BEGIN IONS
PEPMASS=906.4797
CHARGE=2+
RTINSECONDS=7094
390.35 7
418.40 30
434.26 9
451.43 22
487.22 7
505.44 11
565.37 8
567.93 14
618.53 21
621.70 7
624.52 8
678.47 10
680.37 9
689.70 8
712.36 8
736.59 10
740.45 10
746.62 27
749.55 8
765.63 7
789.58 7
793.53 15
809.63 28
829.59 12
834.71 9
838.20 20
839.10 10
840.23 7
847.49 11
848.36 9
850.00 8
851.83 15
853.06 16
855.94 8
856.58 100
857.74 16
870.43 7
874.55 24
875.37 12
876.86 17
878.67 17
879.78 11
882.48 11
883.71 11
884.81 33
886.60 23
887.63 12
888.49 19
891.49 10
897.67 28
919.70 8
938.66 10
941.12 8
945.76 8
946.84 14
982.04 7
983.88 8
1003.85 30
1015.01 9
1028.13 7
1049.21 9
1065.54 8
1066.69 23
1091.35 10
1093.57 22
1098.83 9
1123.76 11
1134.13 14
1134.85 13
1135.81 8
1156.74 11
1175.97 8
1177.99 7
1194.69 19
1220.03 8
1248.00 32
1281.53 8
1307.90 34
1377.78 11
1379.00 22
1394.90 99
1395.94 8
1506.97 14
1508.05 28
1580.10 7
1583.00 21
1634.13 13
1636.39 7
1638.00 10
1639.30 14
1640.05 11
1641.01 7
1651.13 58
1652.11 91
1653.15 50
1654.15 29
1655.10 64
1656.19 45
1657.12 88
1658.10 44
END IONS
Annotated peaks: y3 +QMR (434.26); y4 +M (565.37); y5 +L (678.47); y6 +M (809.63); y7 +E (938.66); y8 +Q (1066.69); y9 +Q (1194.69); y10 +L (1307.90); y11 +S (1394.90); b1 +(tmtpro)-L (418.40); b2 +S (505.44); b3 +L (618.53); b4 +Q (746.62); b5 +Q (874.55); b6 +E (1003.85); b7 +M (1134.85); b8 +L (1248.00); b9 +M (1379.00); b10 +Q (1506.97); b11 +M (1638.00); b5-18 (856.58); a1 (390.35); a8 (1220.03); p-18^2+ (897.67); b5 isotope (875.37); b7 isotope (1135.81); y11 isotope (1395.94)
Putative IDs:
* (tmtpro)-LSLQQEMLMQMR, 99%
Molecular formula: C70[13C]7H135N19[15N]2O22S3
Theoretical neutral mass: 1810.9428 Da
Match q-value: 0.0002
Protein: Calmodulin-regulated spectrin-associated protein 2 (CAMSAP2, Q08AD1)
Precursor neutral mass: 1810.945 Da

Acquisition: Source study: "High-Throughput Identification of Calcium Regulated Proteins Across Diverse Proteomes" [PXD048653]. Taxonomy: Homo sapiens. Sample conditions: strain: HEK293T; material: cell lysate, soluble fraction after heating; treatment: thermal gradient 42-62 °C (PISA). For digestion, trypsin was used. The fragmentation method was CID, and the measurements were made on Orbitrap Eclipse. Fragment tolerance: 0.5 m/z.